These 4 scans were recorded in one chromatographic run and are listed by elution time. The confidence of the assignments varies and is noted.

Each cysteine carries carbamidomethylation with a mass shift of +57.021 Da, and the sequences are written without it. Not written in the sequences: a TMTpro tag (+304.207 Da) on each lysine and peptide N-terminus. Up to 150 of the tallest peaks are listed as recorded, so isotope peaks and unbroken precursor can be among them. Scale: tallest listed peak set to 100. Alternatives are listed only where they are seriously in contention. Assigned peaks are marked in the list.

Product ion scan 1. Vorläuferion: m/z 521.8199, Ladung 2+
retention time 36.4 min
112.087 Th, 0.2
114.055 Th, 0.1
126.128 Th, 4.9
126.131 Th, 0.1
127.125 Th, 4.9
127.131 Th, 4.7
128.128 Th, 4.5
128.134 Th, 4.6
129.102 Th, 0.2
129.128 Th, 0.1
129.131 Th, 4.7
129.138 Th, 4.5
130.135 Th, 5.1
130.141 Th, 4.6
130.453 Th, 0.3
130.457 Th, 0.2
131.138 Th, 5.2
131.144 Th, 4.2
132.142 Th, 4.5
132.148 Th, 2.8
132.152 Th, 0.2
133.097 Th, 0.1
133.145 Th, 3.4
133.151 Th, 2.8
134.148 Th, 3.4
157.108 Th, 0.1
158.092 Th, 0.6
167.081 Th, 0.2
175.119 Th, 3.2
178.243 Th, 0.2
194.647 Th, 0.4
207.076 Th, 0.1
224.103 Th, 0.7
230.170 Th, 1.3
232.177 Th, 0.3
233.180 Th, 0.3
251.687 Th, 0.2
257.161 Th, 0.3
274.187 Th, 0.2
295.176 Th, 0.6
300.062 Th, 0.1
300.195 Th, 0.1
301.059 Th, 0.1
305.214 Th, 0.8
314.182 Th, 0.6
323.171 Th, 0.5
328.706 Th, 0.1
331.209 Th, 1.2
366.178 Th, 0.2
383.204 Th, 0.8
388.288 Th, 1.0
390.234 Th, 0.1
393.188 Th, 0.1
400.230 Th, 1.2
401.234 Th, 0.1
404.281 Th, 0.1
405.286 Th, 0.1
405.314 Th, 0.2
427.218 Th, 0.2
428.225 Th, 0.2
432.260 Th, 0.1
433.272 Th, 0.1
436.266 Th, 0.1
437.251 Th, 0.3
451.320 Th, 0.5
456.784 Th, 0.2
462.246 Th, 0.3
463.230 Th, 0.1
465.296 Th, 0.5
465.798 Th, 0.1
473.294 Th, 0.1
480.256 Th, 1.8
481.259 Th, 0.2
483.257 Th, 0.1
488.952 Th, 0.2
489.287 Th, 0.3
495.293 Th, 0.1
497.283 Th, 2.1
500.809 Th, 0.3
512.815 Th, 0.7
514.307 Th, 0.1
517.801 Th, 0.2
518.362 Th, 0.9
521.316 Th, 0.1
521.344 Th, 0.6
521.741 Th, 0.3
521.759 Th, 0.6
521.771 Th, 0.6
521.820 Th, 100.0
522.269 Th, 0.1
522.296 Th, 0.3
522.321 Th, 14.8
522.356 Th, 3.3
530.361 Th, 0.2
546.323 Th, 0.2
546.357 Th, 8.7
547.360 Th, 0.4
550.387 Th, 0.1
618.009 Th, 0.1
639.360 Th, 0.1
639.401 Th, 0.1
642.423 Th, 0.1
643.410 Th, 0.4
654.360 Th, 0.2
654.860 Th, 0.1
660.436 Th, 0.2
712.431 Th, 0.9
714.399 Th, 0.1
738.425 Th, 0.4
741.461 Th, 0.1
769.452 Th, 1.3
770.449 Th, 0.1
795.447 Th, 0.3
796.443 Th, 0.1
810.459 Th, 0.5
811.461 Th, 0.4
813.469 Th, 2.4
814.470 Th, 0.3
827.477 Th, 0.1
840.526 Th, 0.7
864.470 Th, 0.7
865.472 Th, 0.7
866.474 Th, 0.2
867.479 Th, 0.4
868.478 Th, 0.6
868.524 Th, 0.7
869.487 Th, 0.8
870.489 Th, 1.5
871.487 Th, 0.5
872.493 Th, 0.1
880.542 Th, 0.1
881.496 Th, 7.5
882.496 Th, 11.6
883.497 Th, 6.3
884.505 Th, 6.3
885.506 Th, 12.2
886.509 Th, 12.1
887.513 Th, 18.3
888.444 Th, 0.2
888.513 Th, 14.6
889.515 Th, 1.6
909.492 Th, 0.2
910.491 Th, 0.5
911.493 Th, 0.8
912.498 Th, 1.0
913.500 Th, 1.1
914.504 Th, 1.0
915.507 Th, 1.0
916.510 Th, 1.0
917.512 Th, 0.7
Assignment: no reliable match

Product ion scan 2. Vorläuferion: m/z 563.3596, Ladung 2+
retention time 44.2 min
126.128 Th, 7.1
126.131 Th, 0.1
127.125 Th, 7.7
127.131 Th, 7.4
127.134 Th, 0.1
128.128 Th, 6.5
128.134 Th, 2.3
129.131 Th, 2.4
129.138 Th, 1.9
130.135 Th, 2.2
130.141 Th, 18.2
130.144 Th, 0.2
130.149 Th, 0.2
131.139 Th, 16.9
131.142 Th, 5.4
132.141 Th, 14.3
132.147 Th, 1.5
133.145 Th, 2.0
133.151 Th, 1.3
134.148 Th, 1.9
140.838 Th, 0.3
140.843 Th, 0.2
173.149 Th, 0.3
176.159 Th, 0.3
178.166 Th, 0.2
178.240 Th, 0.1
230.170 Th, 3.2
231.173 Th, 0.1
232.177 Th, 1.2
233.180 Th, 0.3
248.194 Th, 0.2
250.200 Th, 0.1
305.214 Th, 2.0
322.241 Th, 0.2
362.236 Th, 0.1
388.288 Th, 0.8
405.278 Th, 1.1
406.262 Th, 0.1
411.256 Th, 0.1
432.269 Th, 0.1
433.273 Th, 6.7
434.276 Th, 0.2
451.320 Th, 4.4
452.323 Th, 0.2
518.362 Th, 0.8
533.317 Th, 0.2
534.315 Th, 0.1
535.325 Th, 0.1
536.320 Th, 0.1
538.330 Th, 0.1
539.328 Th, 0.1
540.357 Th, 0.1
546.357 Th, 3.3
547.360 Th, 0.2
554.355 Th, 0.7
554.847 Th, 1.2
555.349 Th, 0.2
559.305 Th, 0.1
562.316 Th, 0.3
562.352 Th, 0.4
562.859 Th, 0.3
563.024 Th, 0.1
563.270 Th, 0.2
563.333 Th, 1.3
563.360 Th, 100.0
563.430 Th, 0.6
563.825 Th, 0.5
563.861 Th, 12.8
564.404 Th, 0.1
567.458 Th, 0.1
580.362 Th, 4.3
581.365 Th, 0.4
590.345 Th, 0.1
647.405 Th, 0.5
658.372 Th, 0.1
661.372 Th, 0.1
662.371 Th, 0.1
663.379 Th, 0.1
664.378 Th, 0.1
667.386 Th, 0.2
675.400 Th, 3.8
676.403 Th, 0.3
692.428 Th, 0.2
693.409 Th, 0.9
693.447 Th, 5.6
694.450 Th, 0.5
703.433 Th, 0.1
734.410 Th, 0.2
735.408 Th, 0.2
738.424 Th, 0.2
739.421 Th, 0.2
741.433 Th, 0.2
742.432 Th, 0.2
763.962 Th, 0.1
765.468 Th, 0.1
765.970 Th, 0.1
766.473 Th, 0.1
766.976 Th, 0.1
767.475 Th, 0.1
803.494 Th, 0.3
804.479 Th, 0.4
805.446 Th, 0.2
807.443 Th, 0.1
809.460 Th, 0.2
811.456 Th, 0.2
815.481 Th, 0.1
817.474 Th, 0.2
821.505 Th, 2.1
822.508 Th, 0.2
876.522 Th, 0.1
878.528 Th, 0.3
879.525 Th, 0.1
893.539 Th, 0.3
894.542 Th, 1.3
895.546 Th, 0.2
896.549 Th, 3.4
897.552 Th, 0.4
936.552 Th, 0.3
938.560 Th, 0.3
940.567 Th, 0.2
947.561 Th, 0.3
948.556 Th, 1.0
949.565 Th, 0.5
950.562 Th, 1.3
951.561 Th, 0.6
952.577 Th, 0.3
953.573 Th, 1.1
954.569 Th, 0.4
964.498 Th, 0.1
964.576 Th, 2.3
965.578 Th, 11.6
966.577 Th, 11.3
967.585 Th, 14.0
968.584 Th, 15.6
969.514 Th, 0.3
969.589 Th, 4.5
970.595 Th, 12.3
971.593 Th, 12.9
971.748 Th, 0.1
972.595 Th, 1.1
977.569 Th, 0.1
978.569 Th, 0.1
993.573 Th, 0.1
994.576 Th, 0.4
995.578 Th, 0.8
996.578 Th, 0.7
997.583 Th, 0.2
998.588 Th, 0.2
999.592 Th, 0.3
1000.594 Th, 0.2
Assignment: unidentified

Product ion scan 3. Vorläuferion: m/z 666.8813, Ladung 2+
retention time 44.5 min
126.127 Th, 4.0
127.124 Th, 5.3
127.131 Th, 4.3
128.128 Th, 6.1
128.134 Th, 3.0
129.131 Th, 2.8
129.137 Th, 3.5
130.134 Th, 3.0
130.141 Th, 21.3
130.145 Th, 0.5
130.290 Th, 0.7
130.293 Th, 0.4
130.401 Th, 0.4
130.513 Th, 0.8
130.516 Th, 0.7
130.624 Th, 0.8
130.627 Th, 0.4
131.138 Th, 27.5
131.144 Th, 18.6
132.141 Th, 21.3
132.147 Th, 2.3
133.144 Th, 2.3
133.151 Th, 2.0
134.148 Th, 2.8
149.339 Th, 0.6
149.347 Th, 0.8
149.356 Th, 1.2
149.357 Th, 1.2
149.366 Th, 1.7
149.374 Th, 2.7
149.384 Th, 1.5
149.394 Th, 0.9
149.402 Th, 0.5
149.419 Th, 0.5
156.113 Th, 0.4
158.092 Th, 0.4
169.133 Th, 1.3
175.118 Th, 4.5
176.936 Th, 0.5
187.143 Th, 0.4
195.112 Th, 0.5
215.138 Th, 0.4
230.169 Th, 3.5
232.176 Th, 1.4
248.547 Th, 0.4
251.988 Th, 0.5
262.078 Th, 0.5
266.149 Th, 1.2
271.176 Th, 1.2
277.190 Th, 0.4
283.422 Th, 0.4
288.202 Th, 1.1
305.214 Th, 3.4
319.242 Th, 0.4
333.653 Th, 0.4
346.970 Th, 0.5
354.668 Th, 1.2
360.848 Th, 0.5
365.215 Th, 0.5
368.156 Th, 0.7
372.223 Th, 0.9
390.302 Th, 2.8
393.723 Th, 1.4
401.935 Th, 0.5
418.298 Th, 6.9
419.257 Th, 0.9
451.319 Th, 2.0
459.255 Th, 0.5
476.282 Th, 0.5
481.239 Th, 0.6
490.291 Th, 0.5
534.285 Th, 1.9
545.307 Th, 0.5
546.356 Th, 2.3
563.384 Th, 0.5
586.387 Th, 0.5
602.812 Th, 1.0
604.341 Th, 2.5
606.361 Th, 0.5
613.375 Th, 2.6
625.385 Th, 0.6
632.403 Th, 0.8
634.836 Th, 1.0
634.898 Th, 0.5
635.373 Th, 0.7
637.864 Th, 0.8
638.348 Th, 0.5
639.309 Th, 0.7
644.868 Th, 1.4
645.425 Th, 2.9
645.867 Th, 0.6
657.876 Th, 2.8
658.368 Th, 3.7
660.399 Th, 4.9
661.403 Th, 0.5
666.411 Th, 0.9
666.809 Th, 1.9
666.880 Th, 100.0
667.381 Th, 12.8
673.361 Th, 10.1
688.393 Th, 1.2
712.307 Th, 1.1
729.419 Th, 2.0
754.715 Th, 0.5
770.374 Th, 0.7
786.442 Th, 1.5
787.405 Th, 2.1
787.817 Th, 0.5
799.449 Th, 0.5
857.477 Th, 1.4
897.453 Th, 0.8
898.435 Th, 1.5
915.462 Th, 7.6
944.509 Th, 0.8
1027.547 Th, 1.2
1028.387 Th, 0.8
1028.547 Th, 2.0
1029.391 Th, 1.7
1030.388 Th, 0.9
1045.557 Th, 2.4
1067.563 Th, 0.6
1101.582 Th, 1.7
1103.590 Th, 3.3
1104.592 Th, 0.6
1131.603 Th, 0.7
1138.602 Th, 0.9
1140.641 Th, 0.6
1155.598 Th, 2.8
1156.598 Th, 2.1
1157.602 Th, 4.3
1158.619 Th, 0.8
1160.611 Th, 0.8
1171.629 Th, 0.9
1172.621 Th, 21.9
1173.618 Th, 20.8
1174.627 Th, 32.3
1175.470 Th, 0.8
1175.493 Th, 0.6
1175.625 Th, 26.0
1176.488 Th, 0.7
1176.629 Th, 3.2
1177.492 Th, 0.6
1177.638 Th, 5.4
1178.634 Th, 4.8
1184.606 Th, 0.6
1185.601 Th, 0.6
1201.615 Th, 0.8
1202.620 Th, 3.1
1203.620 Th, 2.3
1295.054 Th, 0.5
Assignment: no reliable match

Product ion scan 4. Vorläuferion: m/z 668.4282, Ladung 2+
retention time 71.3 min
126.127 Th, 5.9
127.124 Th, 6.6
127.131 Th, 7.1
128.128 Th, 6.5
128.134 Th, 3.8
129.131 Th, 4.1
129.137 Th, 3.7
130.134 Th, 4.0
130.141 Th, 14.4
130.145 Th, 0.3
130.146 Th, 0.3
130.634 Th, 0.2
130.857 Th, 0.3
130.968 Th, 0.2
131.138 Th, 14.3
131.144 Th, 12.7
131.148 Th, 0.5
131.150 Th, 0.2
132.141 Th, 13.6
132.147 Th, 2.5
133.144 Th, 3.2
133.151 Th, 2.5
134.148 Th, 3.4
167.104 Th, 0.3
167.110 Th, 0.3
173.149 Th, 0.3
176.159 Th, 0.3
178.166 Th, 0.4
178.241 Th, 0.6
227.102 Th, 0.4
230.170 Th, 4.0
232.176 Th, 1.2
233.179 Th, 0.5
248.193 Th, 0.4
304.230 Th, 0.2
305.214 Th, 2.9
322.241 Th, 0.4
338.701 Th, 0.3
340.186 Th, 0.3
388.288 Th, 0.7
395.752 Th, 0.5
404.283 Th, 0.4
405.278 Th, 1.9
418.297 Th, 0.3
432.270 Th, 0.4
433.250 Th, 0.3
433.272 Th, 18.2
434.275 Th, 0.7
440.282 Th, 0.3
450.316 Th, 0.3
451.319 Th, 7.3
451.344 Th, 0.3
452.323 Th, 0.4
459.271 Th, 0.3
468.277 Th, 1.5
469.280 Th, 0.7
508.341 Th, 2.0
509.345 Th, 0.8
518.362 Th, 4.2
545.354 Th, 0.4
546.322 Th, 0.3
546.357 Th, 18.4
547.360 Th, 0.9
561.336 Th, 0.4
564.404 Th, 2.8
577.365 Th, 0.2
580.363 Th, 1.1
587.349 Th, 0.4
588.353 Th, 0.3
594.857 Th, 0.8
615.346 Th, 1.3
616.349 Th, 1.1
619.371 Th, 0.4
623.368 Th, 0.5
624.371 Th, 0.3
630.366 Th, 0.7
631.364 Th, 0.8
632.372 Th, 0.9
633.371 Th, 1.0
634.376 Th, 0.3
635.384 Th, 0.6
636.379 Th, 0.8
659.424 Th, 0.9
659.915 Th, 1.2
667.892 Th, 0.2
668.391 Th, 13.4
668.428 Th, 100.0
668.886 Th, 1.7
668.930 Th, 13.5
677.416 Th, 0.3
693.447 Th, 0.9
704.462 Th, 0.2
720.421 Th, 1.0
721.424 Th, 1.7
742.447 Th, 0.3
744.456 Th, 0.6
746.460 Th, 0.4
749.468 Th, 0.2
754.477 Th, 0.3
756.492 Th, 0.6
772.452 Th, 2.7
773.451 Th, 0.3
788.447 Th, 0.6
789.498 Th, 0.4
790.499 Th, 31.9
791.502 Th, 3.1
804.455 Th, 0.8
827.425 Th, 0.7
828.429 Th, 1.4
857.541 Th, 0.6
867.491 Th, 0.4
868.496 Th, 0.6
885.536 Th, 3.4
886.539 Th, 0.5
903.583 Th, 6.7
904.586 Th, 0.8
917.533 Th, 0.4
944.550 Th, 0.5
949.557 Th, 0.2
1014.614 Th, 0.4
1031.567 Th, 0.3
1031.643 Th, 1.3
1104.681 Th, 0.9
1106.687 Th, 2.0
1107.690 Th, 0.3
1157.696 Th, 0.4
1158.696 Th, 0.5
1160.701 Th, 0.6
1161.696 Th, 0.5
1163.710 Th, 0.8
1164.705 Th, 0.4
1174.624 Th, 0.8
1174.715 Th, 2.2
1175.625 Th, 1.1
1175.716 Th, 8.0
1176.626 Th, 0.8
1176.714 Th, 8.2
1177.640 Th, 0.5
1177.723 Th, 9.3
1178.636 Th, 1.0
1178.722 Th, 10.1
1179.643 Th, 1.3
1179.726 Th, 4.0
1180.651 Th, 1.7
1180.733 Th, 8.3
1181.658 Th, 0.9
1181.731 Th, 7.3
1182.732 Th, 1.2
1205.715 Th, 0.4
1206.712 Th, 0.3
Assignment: no reliable match

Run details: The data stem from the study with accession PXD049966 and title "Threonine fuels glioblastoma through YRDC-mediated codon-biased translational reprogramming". Sample organism: Homo sapiens. Conditions of this sample: strain: GSC456; material: glioblastoma stem cells; health: glioblastoma; fraction: 04. Digestion of the proteins employed trypsin. The instrument was Orbitrap Fusion Lumos, and the fragmentation method was HCD.